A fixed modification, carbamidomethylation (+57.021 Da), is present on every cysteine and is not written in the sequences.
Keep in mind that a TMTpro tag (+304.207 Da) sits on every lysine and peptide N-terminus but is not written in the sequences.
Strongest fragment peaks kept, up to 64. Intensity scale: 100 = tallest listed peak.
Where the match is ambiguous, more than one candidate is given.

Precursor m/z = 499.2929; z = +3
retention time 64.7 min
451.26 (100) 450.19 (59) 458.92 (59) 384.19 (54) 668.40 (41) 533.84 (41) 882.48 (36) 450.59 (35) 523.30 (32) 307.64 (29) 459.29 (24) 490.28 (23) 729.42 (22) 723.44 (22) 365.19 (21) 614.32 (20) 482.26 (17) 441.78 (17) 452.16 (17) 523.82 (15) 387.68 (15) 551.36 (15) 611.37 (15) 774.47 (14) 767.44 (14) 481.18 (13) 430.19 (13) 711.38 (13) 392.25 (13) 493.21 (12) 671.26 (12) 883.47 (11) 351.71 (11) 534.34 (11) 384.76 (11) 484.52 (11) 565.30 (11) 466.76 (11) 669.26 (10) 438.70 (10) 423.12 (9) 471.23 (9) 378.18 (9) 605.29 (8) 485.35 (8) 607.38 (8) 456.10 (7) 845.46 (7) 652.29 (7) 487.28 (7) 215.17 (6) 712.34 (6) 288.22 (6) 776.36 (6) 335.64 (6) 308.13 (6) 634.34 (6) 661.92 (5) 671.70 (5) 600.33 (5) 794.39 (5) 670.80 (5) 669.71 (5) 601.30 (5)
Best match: VTYVDYK
Probability correct: 98%
Molecular formula: C58[13C]14H112N10[15N]4O19
Monoisotopic mass: 1494.8579 Da
Error: -0.7 ppm
Matched intensity: 40%
Bond coverage: 4 of 6
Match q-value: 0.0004
Protein: Small ribosomal subunit protein bS18 (rpsR, A0A291QC60)
Protein positions: 21-27
Organism: Streptomyces formicae
Neutral mass: 1494.857 Da
Assigned peaks:
| m/z | ion |
|---|---|
| 451.26 | y1 |
| 614.32 | y2 |
| 307.64 | y2²⁺ |
| 729.42 | y3 |
| 365.19 | y3²⁺ |
| 668.40 | b3 |
| 767.44 | b4 |
| 384.19 | b4²⁺ |
| 882.48 | b5 |
| 441.78 | b5²⁺ |
| 523.30 | b6²⁺ |
| 711.38 | y3-H2O |
| 452.16 | y1+i |
| 669.26 | b3+i |
| 883.47 | b5+i |

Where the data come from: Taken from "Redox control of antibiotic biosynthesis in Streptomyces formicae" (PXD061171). Sample from Streptomyces formicae. The sample: material: whole-cell biomass; medium: SFM agar; time: 5 days growth. Protein digestion was performed with trypsin. MS/MS on Orbitrap Eclipse, fragmentation by CID. The fragment scans are low resolution (about ±0.5 m/z).